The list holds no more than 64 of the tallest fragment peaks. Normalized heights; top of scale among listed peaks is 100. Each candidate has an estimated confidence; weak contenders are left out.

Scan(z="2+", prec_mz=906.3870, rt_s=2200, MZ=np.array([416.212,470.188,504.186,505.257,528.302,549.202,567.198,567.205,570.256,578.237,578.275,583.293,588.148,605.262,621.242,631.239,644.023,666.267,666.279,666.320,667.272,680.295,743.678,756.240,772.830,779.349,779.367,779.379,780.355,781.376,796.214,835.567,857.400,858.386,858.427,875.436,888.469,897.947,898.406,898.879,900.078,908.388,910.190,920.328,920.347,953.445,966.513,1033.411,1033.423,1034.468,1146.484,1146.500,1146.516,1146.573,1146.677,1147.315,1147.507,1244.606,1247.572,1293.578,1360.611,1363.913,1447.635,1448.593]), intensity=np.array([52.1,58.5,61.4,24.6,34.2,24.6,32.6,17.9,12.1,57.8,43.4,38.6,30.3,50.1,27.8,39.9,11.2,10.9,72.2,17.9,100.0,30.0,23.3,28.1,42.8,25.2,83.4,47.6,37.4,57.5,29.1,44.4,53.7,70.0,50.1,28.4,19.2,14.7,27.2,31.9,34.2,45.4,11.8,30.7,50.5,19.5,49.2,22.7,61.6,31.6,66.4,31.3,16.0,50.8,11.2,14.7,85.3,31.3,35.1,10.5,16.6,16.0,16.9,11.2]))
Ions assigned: 578.24 -> y5 | 920.33 -> y7 | 1033.42 -> y8 | 1146.50 -> y9 | 1360.61 -> y11 | 1447.64 -> y12 | 567.21 -> b5 | 666.28 -> b6 | 779.35 -> b7 | 504.19 -> y4-NH3 | 772.83 -> y13-NH3 2+ | 549.20 -> b5-H2O | 857.40 -> parent-H3PO4 2+
Likeliest peptide: YSNSDVIIY(+79.97)VGC(+57.02)GER [0.99]
Precursor error: -0.1 ppm
Bonds covered: 7 of 14
Protein: V-type proton ATPase catalytic subunit A (ATP6V1A, P38606)
Residues: 266-280
Species: Homo sapiens
Precursor neutral mass: 1810.759 Da
Order not shown by the fragments: Y1-N3, Y9-V10, G11-R15

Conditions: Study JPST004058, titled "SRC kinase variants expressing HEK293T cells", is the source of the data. The sample originates from Homo sapiens. Experimental condition: strain: HEK293T; material: cell lysate; extract: TiO2 phosphopeptide enrichment. The peptides result from digestion with trypsin.